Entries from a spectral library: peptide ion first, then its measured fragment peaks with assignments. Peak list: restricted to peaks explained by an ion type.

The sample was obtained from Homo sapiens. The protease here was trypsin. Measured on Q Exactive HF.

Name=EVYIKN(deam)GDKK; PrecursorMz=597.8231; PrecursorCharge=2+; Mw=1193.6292
x=84.081, intensity=457, id=imm(K-NH3);
x=86.097, intensity=291, id=imm(L/I);
x=88.040, intensity=31, id=imm(D);
x=101.108, intensity=35, id=imm(K);
x=102.056, intensity=30, id=a(1);
x=129.102, intensity=1000, id=y(1)-H2O;
x=130.087, intensity=362, id=y(1)-NH3;
x=136.076, intensity=500, id=imm(Y);
x=147.113, intensity=724, id=y(1);
x=201.123, intensity=700, id=a(2);
x=211.108, intensity=95, id=b(2)-H2O;
x=229.119, intensity=383, id=b(2);
x=242.186, intensity=121, id=int(IK);
x=257.197, intensity=35, id=y(2)-H2O;
x=275.208, intensity=678, id=y(2);
x=374.172, intensity=174, id=b(3)-H2O;
x=392.182, intensity=429, id=b(3);
x=416.178, intensity=221, id=int(KN(deam)GD);
x=447.255, intensity=215, id=y(4);
x=477.268, intensity=31, id=a(4);
x=483.765, intensity=192, id=y(8)^2;
x=487.254, intensity=26, id=b(4)-H2O;
x=505.262, intensity=31, id=b(4);
x=544.273, intensity=194, id=y(5)-H2O;
x=562.284, intensity=578, id=y(5);
x=588.811, intensity=399, id=prec-H2O^2;
x=672.363, intensity=91, id=y(6)-H2O;
x=690.378, intensity=452, id=y(6);
x=730.381, intensity=40, id=b(6)-H2O;
x=748.389, intensity=80, id=b(6);
x=785.455, intensity=33, id=y(7)-H2O;
x=803.462, intensity=252, id=y(7);
x=902.421, intensity=111, id=b(8)-H2O;
x=920.440, intensity=224, id=b(8);
x=948.508, intensity=38, id=y(8)-H2O;
x=966.522, intensity=336, id=y(8)
END
How sure: 0.99

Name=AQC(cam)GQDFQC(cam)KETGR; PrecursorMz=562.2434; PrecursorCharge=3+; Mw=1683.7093
x=175.118, intensity=345, id=y(1);
x=183.076, intensity=946, id=b(2)-NH3;
x=200.103, intensity=1000, id=b(2);
x=316.164, intensity=280, id=y(3)-NH3;
x=333.187, intensity=257, id=y(3);
x=462.228, intensity=285, id=y(4);
x=570.753, intensity=297, id=y(9)^2;
x=663.298, intensity=286, id=y(11)^2;
x=734.802, intensity=255, id=y(12)-NH3^2;
x=743.308, intensity=465, id=y(12)^2;
x=1140.507, intensity=297, id=y(9)
END
How sure: 0.99